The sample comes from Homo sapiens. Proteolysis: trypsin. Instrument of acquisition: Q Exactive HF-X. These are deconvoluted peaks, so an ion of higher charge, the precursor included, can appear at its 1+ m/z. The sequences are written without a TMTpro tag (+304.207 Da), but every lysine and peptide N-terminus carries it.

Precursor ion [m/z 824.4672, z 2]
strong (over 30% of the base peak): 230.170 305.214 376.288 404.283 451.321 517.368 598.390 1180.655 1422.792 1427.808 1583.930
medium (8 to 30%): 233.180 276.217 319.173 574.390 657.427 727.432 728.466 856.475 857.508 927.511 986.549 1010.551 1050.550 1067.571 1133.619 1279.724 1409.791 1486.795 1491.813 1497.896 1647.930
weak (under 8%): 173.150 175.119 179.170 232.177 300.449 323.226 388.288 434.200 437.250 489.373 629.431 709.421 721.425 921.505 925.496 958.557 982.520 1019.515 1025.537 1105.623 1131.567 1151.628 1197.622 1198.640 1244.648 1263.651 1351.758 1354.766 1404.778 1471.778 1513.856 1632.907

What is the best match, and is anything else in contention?
VLGM(+15.99)AEEFK
Certainty: 99%

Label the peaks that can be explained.
404.283: b1+, 376.288: a1+, 451.321: y1+, 305.214: cleaved tag, 598.390: y2+, 517.368: b2+, 1180.655: y8-CH4SO+, 1067.571: y7-CH4SO+, 986.549: b7-CH4SO+, 927.511: y5+, 574.390: b3+, 727.432: y3+, 1647.930: precursor+, 857.508: b6-CH4SO+, 657.427: b4-CH4SO+, 856.475: y4+, 1133.619: b8-CH4SO+, 728.466: b5-CH4SO+, 1050.550: b7+, 1010.551: y6-CH4SO+, 489.373: a2+, 721.425: b4+, 1244.648: y8+, 921.505: b6+, 709.421: y3-H2O+, 1197.622: b8+, 1131.567: y7+